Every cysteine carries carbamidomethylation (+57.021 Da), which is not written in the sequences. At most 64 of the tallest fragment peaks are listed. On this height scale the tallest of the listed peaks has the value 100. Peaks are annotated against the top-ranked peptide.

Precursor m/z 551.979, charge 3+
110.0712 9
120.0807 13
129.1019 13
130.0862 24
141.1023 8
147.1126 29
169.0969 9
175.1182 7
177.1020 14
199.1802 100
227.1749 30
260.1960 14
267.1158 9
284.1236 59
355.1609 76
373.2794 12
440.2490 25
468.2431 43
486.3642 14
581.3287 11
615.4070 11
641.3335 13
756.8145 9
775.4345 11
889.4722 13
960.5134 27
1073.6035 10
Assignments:
147.1126,y1 +K
260.1960,y2 +L
373.2794,y3 +L
486.3642,y4 +L
615.4070,y5 +E
775.4345,y6 +C
889.4722,y7 +N
960.5134,y8 +A
1073.6035,y9 +L
227.1749,b2 +LL
581.3287,b6
129.1019,y1-H2O
130.0862,y1-NH3
199.1802,a2
141.1023,int PA-CO
169.0969,int PA
284.1236,int PAD
355.1609,int PADA
468.2431,int PADAL
Likeliest peptide: LLPADALANCELLLK [99%]
Elemental formula: C74H128N18O22S
Monoisotopic mass: 1652.9171 Da
Cleavages seen: 10 of 14
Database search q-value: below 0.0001
Measured neutral mass: 1652.915 Da
Order not shown by the fragments: P3-A6

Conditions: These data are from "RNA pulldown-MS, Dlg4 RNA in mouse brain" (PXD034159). Sample origin: Mus musculus. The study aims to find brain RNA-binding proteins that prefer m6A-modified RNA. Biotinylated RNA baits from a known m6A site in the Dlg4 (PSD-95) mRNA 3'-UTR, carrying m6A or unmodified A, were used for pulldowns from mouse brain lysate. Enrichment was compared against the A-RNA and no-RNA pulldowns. Recorded for this sample: material: brain lysate; extract: RNA pulldown eluate (biotin elution). Enzymatic digestion was performed using trypsin. Data were collected on Q Exactive HF.